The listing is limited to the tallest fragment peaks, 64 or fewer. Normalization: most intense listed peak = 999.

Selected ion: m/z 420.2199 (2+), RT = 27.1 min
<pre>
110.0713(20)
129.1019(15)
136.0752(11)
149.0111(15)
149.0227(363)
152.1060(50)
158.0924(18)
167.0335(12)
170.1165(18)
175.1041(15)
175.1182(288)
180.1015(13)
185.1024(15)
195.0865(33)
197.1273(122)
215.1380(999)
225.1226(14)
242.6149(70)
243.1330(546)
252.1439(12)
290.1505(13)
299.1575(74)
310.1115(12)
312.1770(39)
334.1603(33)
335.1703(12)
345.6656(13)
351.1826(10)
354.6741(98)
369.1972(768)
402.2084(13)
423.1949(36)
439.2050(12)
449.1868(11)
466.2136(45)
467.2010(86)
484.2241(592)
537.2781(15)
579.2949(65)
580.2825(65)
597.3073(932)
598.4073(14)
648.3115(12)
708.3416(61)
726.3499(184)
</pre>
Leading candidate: LELN(deam)GHR, 0.99
Formula: C35H58N12O12
Precursor mass error: -5.3 ppm
Bonds covered: 6 of 6
Source protein: E3 ubiquitin-protein ligase SIAH1 (SIAH1, Q8IUQ4)
Protein's organism: Homo sapiens
Observed mass: 838.425 Da
Order taken from the database: none
Marked peaks: H immonium (110.0713), y_1-NH3 (158.0924), y_1 (175.1182), internal-GH (195.0865), a_2 (215.1380), b_2-H2O (225.1226), y_4++ (242.6149), b_2 (243.1330), y_5++ (299.1575), internal-N(deam)GH (310.1115), y_2 (312.1770), y_6-H2O++ (354.6741), y_3 (369.1972), internal-LN(deam)GH (423.1949), y_4-H2O (466.2136), y_4-NH3 (467.2010), y_4 (484.2241), y_5-NH3 (580.2825), y_5 (597.3073), y_6-H2O (708.3416), y_6 (726.3499)

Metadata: The sample was taken from Homo sapiens. Protease: trypsin. The experiment used HCD for fragmentation.